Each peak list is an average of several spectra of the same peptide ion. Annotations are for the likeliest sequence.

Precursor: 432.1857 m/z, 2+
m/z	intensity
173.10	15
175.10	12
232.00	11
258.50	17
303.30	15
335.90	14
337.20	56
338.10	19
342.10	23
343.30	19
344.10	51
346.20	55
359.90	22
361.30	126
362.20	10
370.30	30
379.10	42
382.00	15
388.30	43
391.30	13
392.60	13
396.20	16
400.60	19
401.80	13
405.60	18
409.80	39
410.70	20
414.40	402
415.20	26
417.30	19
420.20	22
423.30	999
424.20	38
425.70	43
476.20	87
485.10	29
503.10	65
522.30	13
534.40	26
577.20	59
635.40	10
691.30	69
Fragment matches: 361.30 -> y2+ +WR, 476.20 -> y3+ +D, 577.20 -> y4+ +T, 691.30 -> y5+ +N, 346.20 -> y5++, 388.30 -> b4+, 503.10 -> b5+ +D, 344.10 -> y2-NH3+, 485.10 -> b5-H2O+, 423.30 -> precursor-H2O++, 362.20 -> y2+ 13C
Top hit: GDNTDWR (very strong, 99%)
Mods: none; Protein match: Pentafunctional AROM polypeptide (aro1, Q9P7R0); Taxon: Schizosaccharomyces pombe

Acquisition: Sample source (organism): Schizosaccharomyces pombe. Fragmented by CID. Fragment masses are of low resolution, good to about 0.5 m/z.